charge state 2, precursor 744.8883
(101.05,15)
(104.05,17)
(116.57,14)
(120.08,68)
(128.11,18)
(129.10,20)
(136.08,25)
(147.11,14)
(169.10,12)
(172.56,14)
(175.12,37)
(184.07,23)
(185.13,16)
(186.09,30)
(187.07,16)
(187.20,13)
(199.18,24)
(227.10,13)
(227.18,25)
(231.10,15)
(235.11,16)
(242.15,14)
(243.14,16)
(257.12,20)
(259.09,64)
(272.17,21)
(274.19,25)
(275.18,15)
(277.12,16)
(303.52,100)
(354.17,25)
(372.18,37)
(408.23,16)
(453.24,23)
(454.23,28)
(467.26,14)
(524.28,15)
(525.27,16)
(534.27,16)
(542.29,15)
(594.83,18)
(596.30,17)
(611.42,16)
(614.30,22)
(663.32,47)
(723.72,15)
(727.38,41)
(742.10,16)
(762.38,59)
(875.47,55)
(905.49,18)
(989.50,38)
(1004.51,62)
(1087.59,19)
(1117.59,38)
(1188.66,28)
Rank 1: EELLELVEMEVR
Confidence: 0.99
Modifications: none
Molecular formula: C64H109N15O23S
Mass error: +5.3 ppm
Bond coverage: 9 of 11
Neutral mass: 1487.762 Da
Peptide ends: one end was not made by the enzyme
Stretches of unproven order: M9-E10
Peak assignments: y1 at 175.12, y2 at 274.19, y4 at 534.27, y5 at 663.32, y6 at 762.38, y7 at 875.47, y8 at 1004.51, y9 at 1117.59, b2 at 259.09, b3 at 372.18, b5 at 614.30, b6 at 727.38, b3-H2O at 354.17, b5-H2O at 596.30, a2 at 231.10, immonium M at 104.05

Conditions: The biological material was derived from Cohnella sp. Sample conditions: strain: 56 VKM B-36720; genome: JAZDQE000000000; material: culture supernatant (secretome); extract: in-gel tryptic digest. Digested with trypsin. Instrument: Q Exactive HF (fragmentation by HCD).